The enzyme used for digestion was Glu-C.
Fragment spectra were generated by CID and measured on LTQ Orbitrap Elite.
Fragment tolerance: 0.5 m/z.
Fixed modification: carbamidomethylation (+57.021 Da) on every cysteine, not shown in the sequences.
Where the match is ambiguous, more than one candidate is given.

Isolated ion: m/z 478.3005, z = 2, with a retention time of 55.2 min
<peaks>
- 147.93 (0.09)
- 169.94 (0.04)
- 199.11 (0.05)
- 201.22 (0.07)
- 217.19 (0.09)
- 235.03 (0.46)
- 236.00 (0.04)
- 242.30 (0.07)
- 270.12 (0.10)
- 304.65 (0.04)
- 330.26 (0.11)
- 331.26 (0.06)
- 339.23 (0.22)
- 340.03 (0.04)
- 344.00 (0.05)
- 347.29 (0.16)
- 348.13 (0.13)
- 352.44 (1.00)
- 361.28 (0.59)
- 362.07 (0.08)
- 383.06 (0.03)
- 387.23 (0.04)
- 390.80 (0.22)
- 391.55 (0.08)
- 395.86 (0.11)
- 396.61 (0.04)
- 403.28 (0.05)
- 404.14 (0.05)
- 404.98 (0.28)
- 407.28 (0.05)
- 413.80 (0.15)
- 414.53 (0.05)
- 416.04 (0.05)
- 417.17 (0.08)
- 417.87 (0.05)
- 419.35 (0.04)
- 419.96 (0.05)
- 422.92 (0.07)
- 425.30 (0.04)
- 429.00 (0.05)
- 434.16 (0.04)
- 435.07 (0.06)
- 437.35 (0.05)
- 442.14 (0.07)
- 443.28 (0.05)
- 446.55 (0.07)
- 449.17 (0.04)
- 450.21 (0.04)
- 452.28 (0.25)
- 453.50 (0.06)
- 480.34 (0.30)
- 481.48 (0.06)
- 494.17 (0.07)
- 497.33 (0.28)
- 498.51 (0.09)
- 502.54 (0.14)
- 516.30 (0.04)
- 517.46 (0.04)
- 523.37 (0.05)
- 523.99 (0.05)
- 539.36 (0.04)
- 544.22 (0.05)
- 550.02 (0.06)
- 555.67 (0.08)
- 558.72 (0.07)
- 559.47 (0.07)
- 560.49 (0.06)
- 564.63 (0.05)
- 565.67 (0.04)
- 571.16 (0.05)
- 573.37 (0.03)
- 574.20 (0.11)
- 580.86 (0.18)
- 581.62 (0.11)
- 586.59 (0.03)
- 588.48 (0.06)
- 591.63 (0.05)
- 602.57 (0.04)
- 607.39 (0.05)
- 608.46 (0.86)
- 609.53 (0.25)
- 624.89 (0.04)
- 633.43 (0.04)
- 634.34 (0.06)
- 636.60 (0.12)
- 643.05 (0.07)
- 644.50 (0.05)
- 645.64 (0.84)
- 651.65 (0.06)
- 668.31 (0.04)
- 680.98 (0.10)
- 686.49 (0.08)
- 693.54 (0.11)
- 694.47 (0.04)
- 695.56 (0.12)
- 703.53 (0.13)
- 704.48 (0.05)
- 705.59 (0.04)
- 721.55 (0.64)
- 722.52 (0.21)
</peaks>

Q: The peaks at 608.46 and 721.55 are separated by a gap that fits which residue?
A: The distance between the peaks is 113.09, which fits the residue mass of leucine or isoleucine (L/I), 113.08.

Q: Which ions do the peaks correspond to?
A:
147.93	y1
235.03	y2
242.30	a2
270.12	b2
339.23	a3
361.28	b6++
404.98	b7++
480.34	b4
481.48	b4 isotope
608.46	b5
609.53	b5 isotope
686.49	y6
693.54	a6
703.53	b6-H2O
721.55	b6
722.52	b6 isotope

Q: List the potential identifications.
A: RLPLKISE (confidence 0.99)

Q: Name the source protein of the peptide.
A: Ubiquitin-activating enzyme E1 1 (ptr3, O94609), residues 965 to 972.